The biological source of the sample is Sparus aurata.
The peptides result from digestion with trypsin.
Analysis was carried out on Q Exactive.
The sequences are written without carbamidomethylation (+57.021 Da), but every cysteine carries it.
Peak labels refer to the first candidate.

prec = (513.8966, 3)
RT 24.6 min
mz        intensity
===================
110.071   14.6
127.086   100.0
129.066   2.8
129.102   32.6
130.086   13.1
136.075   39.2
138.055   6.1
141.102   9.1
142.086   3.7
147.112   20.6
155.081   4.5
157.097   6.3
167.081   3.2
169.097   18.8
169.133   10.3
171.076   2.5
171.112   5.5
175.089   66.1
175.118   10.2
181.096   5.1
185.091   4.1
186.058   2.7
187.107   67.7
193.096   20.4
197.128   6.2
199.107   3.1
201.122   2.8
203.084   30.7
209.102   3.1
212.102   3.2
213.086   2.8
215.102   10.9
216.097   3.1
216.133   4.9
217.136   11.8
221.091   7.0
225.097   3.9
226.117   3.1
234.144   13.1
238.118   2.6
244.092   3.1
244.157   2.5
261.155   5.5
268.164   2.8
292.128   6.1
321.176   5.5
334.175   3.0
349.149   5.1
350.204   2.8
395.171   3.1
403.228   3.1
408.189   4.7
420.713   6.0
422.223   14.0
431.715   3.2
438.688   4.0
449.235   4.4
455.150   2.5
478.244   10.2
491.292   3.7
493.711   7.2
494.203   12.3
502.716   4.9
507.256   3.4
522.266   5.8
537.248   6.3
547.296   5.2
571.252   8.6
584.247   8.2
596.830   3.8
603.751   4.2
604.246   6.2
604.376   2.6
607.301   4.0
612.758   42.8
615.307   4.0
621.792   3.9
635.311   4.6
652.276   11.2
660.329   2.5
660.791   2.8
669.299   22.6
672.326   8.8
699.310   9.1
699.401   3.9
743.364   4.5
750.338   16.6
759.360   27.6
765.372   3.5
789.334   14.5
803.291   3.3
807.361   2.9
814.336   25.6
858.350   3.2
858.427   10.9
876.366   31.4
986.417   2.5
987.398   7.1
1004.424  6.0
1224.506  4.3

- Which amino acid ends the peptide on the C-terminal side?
  Lysine, K.

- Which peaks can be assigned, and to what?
  imm H = 110.071 | y(1)-H2O+ = 129.102 | y(1)-NH3+ = 130.086 | imm Y = 136.075 | y(1)+ = 147.112 | internal IG = 171.112 | a(2)+ = 175.089 | internal GY-CO = 193.096 | b(2)+ = 203.084 | internal QS = 216.097 | y(2)-H2O+ = 216.133 | internal GY = 221.091 | internal SH = 225.097 | y(2)+ = 234.144 | internal YQ = 292.128 | y(3)+ = 321.176 | internal IGY = 334.175 | internal GYQ = 349.149 | y(7)++ = 395.171 | y(4)+ = 422.223 | y(8)++ = 438.688 | internal SHDD = 455.150 | y(9)-NH3++ = 494.203 | y(9)++ = 502.716 | y(5)+ = 537.248 | y(10)++ = 584.247 | y(11)-H2O++ = 603.751 | y(11)-NH3++ = 604.246 | y(11)++ = 612.758 | y(6)+ = 652.276 | y(12)-NH3++ = 660.791 | y(12)++ = 669.299 | y(7)+ = 789.334 | y(8)-H2O+ = 858.350 | y(8)+ = 876.366 | y(9)-NH3+ = 987.398 | y(9)+ = 1004.424 | y(11)+ = 1224.506

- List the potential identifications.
  AMIGYQSHDDTSSK (high)
Probably mixed in: DVDGAYM(+15.99)NK/2 at m/z 514.72, with b(2)+ = 215.102 | y(2)+ = 261.155 | y(3)+ = 408.189 | y(4)+ = 571.252 | y(6)+ = 699.310 | y(7)+ = 814.336